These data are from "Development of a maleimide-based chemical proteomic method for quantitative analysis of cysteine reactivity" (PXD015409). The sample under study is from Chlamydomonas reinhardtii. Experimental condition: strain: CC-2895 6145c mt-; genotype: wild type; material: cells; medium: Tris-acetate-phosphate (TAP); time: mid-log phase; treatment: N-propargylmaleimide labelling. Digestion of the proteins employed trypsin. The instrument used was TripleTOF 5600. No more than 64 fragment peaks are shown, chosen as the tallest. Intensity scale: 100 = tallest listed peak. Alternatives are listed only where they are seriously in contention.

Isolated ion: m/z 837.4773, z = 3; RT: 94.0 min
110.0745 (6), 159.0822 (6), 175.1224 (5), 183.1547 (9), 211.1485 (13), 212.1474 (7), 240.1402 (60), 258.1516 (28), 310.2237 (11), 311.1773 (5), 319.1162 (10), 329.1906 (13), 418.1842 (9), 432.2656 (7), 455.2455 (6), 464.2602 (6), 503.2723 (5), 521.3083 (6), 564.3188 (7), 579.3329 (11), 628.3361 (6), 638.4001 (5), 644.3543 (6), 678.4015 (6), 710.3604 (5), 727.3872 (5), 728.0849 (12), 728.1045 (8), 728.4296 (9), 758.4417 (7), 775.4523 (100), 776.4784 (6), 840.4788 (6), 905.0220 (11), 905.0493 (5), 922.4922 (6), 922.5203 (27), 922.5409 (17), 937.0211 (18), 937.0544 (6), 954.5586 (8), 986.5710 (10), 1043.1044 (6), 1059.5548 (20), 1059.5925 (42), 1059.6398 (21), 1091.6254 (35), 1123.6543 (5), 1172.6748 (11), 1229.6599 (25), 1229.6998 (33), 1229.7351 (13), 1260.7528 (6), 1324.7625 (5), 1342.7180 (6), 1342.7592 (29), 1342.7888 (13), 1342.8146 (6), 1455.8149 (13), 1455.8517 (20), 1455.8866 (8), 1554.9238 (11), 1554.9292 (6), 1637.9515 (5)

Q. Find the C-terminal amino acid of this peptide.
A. Arginine [R].

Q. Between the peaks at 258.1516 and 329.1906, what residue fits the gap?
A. Spacing 71.0390 -> alanine (A), residue mass 71.0371.

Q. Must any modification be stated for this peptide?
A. Yes, the peptide is modified: oxidation on M10.

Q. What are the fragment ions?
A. y1+ +R (175.12); y4+ +SAV (432.27); y5+ +F (579.33); y6+ +V (678.40); y7+ +P (775.45); y8+ +F (922.52); y9+ +H (1059.55); y10+ +I (1172.67); y11+ +G (1229.66); y12+ +L (1342.76); y13+ +L (1455.85); y13++ (728.43); y14+ +V (1554.92); y17++ +GNM(+15.99) (937.02); y18++ +V (986.57); y19++ +L (1043.10); y20++ +P (1091.63); b3+ +GTV (258.15); b4+ +A (329.19); b7+ +PLV (638.40); y12-H2O+ (1324.76); y17-CH4SO++ (905.02); y18-CH4SO++ (954.56); b3-H2O+ (240.14); b4-H2O+ (311.18); b6-H2O+ (521.31); internal GIHF (455.25); immonium H (110.07)

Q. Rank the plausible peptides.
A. GTVAPLVGNM(+15.99)VLLGIHFPVFSAVR, 99%